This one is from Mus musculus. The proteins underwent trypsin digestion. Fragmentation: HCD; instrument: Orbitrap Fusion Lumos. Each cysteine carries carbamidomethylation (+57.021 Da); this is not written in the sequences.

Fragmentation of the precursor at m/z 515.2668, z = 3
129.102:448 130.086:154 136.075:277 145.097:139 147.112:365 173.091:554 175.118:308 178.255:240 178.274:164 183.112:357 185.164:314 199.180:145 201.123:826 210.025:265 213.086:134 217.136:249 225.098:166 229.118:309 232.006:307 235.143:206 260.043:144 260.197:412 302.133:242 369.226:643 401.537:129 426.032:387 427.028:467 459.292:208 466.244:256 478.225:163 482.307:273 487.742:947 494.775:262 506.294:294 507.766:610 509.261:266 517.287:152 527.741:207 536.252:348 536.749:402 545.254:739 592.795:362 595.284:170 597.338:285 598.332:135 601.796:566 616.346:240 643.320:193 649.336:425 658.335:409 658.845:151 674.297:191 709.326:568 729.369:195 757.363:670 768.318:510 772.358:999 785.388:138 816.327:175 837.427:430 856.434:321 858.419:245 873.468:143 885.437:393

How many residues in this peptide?
Residues: 13.

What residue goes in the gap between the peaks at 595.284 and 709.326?
The spacing comes out at 114.042. That corresponds to asparagine (N), residue mass 114.043.

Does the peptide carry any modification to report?
Yes. What should be reported: deamidation on N5.

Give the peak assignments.
- y(1), 175.118
- y(4), 466.244
- y(5), 595.284
- y(6), 709.326
- y(7), 837.427
- y(8) 2+, 487.742
- y(9) 2+, 545.254
- y(10) 2+, 601.796
- y(10) 3+, 401.537
- y(11) 2+, 658.335
- b(2), 229.118
- y(9)-H2O 2+, 536.252
- y(9)-NH3 2+, 536.749
- y(10)-H2O 2+, 592.795
- y(11)-H2O 2+, 649.336
- a(2), 201.123
- precursor-H2O 3+, 509.261

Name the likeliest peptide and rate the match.
EVLLN[Deamidated]HKNEFSGR (confidence 0.99)